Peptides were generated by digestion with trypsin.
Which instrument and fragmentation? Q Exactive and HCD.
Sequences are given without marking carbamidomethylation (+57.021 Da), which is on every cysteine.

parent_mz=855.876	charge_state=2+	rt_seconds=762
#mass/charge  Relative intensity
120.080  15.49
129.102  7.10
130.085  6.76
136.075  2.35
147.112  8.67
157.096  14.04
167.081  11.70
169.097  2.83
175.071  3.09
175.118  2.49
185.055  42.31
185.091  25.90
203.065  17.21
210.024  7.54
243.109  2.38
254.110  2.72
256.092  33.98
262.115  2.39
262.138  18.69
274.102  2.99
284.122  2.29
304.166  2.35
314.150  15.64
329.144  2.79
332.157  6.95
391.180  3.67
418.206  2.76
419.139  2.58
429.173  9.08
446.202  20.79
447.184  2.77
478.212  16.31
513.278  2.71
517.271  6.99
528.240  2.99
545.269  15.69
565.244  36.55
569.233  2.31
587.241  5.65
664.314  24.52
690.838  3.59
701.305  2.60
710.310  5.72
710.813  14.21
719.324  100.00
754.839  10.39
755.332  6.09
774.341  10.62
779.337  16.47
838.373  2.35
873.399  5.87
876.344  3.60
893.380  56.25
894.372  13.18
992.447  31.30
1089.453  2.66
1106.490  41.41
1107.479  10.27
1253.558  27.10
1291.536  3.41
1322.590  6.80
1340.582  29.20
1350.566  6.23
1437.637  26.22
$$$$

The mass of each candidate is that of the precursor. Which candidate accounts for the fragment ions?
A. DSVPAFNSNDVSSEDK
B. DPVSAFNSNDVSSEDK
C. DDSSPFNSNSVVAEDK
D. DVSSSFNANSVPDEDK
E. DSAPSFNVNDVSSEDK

The peptide is DSAPSFNVNDVSSEDK (E).

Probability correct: 99%
Peak identities: Imm-F (120.080) | y(1)-H2O (129.102) | y(1)-NH3 (130.085) | y(1) (147.112) | int. PS-CO (157.096) | int. PS-H2O (167.081) | int. AP (169.097) | a(2) (175.071) | b(2)-H2O (185.055) | int. PS (185.091) | b(2) (203.065) | b(3)-H2O (256.092) | int. FN (262.115) | y(2) (262.138) | b(3) (274.102) | int. PSF-H2O (314.150) | int. VND (329.144) | int. PSF (332.157) | y(3) (391.180) | int. SSED (419.139) | int. PSFN (446.202) | y(4) (478.212) | int. PSFNV (545.269) | y(5) (565.244) | b(6)-H2O (587.241) | y(6) (664.314) | y(13)-NH3^2 (710.813) | y(13)^2 (719.324) | y(14)^2 (754.839) | y(7) (779.337) | y(8) (893.380) | y(9) (992.447) | y(10) (1106.490) | y(11) (1253.558) | y(12)-H2O (1322.590) | y(12) (1340.582) | y(13) (1437.637)